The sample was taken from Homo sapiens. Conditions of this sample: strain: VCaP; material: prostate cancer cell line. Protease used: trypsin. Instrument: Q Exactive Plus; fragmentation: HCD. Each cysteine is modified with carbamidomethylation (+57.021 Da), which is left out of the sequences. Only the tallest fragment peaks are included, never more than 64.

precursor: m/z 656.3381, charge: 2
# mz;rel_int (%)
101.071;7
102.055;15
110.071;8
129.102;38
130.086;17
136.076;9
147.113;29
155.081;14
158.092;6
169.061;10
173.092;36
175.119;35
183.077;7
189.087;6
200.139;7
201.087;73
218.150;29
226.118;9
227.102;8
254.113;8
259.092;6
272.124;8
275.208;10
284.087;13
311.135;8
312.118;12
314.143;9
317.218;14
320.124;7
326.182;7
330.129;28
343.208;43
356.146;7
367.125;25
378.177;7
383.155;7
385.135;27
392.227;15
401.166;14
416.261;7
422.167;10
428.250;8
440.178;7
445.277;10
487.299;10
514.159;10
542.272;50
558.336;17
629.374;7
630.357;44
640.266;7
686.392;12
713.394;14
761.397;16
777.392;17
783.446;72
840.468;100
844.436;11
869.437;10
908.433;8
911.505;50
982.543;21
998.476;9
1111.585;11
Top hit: AEEAAGPGAAALQR (0.99)
Elemental formula: C54H90N18O20 | Error: +2.9 ppm | Matched intensity: 52% | From protein: BTB/POZ domain-containing protein 2 (BTBD2, Q9BX70) | Residues: 77-90 | Protein's organism: Homo sapiens | Order not shown by the fragments: A1-E2, L12-Q13
What each peak is:
imm. Q	101.071
imm. E	102.055
internal GP	155.081
y1-NH3	158.092
a2	173.092
y1	175.119
b2-H2O	183.077
b2	201.087
internal AGP	226.118
internal EAA-H2O	254.113
internal EE	259.092
internal EAA	272.124
b3-H2O	312.118
b3	330.129
b4-H2O	383.155
y8²⁺	392.227
b4	401.166
y3	416.261
y4	487.299
y5	558.336
y6	629.374
y7	686.392
y8	783.446
y9	840.468
y10	911.505
y11	982.543
y12	1111.585